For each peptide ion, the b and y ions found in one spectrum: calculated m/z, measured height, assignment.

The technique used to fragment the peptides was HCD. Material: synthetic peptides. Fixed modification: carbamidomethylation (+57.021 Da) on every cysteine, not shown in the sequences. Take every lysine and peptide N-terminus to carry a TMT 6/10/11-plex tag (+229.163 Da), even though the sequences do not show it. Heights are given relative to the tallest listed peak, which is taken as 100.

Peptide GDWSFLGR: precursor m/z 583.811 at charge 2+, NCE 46
{880.431, 2} = y7
{822.398, 10} = b5
{765.404, 36} = y6
{675.330, 63} = b4
{588.298, 37} = b3
{579.325, 12} = y5
{492.293, 8} = y4
{402.219, 100} = b2
{345.224, 10} = y3
{287.192, 11} = b1
{232.140, 18} = y2
{175.119, 61} = y1

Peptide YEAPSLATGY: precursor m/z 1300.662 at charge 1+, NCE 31
{1119.588, 5} = b9
{1062.567, 11} = b8
{961.519, 31} = b7
{890.482, 34} = b6
{779.393, 3} = y8
{777.398, 34} = b5
{708.356, 12} = y7
{690.366, 11} = b4
{593.313, 95} = b3
{524.271, 1} = y5
{522.276, 100} = b2
{411.187, 1} = y4
{393.234, 23} = b1
{340.150, 2} = y3
{239.103, 1} = y2

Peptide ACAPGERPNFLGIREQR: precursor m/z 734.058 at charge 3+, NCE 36
{1229.675, 25} = y10
{1013.528, 100} = b16++
{971.493, 12} = b7
{950.484, 38} = y16++
{949.499, 38} = b15++
{834.950, 25} = y14++
{815.392, 50} = b6
{806.927, 25} = b13++
{750.385, 38} = b12++
{721.874, 12} = b11++
{693.392, 25} = y11++
{686.349, 25} = b5
{665.332, 12} = b10++
{615.341, 38} = y10++
{591.798, 12} = b9++
{532.275, 62} = b3
{486.250, 88} = b7++
{461.238, 50} = b2
{432.220, 25} = y3
{303.178, 88} = y2
{301.207, 50} = b1
{175.119, 88} = y1

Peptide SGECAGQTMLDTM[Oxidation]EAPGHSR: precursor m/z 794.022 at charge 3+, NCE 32
{1461.646, 4} = y13
{1379.613, 9} = b11
{1360.598, 5} = y12
{1264.586, 11} = b10
{1229.558, 18} = y11
{1151.502, 22} = b9
{1116.474, 24} = y10
{1020.462, 30} = b8
{1001.447, 15} = y9
{919.414, 37} = b7
{900.399, 9} = y8
{791.356, 27} = b6
{753.364, 25} = y7
{734.334, 34} = b5
{731.327, 4} = y13++
{680.803, 3} = y12++
{663.297, 18} = b4
{624.321, 32} = y6
{615.283, 7} = y11++
{558.741, 6} = y10++
{553.284, 100} = y5
{503.266, 8} = b3
{501.227, 14} = y9++
{456.231, 7} = y4
{399.210, 6} = y3
{312.664, 3} = y6++
{277.146, 9} = y5++
{262.151, 9} = y2
{175.119, 7} = y1

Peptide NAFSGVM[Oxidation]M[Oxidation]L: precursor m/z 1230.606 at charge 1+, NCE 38
{952.476, 3} = b7
{805.441, 69} = b6
{706.372, 93} = b5
{649.351, 58} = b4
{562.319, 81} = b3
{426.173, 3} = y3
{415.250, 100} = b2
{344.213, 74} = b1

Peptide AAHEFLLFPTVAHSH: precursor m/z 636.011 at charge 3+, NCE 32
{1158.651, 2} = b8
{1121.610, 2} = y10
{1011.582, 5} = b7
{1008.526, 6} = y9
{898.498, 6} = b6
{895.442, 13} = y8
{875.978, 1} = b14++
{785.414, 6} = b5
{748.374, 37} = y7
{651.321, 6} = y6
{638.346, 9} = b4
{550.273, 5} = y5
{509.303, 8} = b3
{506.295, 25} = b7++
{451.205, 7} = y4
{449.753, 95} = b6++
{448.225, 5} = y8++
{393.211, 100} = b5++
{380.168, 9} = y3
{374.690, 16} = y7++
{372.244, 3} = b2
{319.677, 48} = b4++
{255.155, 8} = b3++
{243.109, 6} = y2
{156.077, 14} = y1

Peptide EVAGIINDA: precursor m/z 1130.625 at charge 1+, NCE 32
{1041.578, 28} = b8
{926.551, 14} = b7
{812.508, 42} = b6
{772.420, 1} = y8
{699.424, 100} = b5
{586.340, 99} = b4
{529.318, 49} = b3
{458.281, 53} = b2
{432.209, 2} = y4
{359.213, 48} = b1
{319.125, 3} = y3

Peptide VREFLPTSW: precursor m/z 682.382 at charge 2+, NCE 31
{1159.667, 18} = b8
{1072.635, 34} = b7
{874.535, 100} = b5
{761.451, 19} = b4
{614.382, 10} = b3
{603.314, 8} = y5
{580.337, 58} = b8++
{536.821, 54} = b7++
{490.230, 57} = y4
{486.297, 44} = b6++
{485.340, 7} = b2
{437.771, 38} = b5++
{393.177, 5} = y3
{381.229, 14} = b4++
{329.239, 13} = b1
{292.129, 71} = y2
{205.097, 52} = y1

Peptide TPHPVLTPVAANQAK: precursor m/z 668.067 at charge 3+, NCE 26
{1313.778, 4} = b11
{1242.741, 7} = b10
{1241.741, 14} = y10
{1171.704, 5} = b9
{1128.657, 16} = y9
{1027.610, 69} = y8
{975.582, 31} = b7
{930.557, 7} = y7
{874.535, 11} = b6
{831.489, 28} = y6
{813.962, 13} = b14++
{778.443, 41} = b13++
{761.451, 12} = b5
{760.451, 33} = y5
{719.435, 12} = y12++
{714.414, 29} = b12++
{689.414, 34} = y4
{662.382, 100} = b4
{657.393, 48} = b11++
{621.874, 65} = b10++
{621.374, 6} = y10++
{586.355, 50} = b9++
{575.371, 19} = y3
{565.330, 35} = b3
{564.832, 13} = y9++
{536.821, 7} = b8++
{514.309, 67} = y8++
{488.295, 73} = b7++
{447.313, 43} = y2
{437.771, 55} = b6++
{416.248, 4} = y6++
{381.229, 44} = b5++
{380.729, 4} = y5++
{376.276, 24} = y1
{345.211, 4} = y4++
{331.695, 2} = b4++
{331.218, 2} = b1
{288.189, 2} = y3++
{283.168, 6} = b3++

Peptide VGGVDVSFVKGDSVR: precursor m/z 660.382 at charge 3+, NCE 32
{1437.790, 1} = y11
{1223.695, 3} = y9
{1136.662, 1} = y8
{1089.614, 1} = b9
{990.546, 4} = b8
{989.594, 2} = y7
{903.014, 19} = b14++
{890.526, 5} = y6
{853.480, 12} = b13++
{843.477, 7} = b7
{825.954, 34} = y14++
{809.964, 81} = b12++
{797.444, 5} = y13++
{768.933, 2} = y12++
{756.445, 7} = b6
{752.450, 3} = b11++
{723.940, 18} = b10++
{719.399, 6} = y11++
{661.885, 100} = y10++
{657.377, 65} = b5
{612.351, 8} = y9++
{568.835, 6} = y8++
{542.350, 7} = b4
{533.268, 8} = y5
{495.301, 4} = y7++
{476.246, 2} = y4
{445.766, 4} = y6++
{443.282, 5} = b3
{386.260, 5} = b2
{361.219, 86} = y3
{329.239, 22} = b1
{274.187, 3} = y2
{175.119, 37} = y1